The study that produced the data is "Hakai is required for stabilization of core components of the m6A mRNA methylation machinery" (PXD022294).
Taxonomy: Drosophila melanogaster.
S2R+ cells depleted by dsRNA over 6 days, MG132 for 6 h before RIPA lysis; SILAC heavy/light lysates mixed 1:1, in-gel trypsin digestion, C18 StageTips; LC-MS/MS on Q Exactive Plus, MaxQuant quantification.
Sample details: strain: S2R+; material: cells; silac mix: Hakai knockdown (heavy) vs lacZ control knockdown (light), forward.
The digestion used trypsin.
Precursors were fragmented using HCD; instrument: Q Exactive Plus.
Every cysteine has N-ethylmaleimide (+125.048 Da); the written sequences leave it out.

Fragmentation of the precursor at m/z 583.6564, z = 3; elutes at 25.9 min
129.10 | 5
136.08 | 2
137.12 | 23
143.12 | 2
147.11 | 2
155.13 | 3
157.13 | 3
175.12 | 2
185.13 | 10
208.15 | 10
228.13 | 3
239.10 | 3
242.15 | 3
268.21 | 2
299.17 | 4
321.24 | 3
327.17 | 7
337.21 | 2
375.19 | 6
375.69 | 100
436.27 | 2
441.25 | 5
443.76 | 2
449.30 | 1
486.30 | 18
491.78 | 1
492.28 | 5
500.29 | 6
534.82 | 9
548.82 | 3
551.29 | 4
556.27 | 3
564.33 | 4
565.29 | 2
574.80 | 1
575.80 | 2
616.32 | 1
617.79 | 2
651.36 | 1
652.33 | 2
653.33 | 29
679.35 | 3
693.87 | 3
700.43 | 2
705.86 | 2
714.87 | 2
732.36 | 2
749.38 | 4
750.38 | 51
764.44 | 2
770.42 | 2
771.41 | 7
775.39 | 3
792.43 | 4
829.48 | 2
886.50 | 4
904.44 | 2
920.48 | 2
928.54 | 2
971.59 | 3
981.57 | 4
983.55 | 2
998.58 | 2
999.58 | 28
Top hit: AK(+8)IQDK(+8)EGIPPDQQR(+10) - almost certain
PTMs: a heavy SILAC label on K2, a heavy SILAC label on K6 and a heavy SILAC label on R15; Theoretical neutral mass: 1747.9427 Da; Precursor error: +2.7 ppm; Intensity explained: 68%; Neutral mass: 1747.947 Da; Residues the ladder does not order: A1-K2
Identified fragments: 185.13 -> y1 | 208.15 -> b2 | 242.15 -> int IQ | 321.24 -> b3 | 327.17 -> y5(2+) | 375.69 -> y6(2+) | 436.27 -> int K(+8)EGI | 441.25 -> y3 | 443.76 -> b8(2+) | 449.30 -> b4 | 491.78 -> b9-17(2+) | 500.29 -> b9(2+) | 548.82 -> b10(2+) | 556.27 -> y4 | 564.33 -> b5 | 653.33 -> y5 | 700.43 -> b6 | 705.86 -> y12-18(2+) | 714.87 -> y12(2+) | 732.36 -> y6-18 | 750.38 -> y6 | 771.41 -> y13(2+) | 829.48 -> b7 | 886.50 -> b8 | 920.48 -> y8 | 971.59 -> a9 | 981.57 -> b9-18 | 999.58 -> b9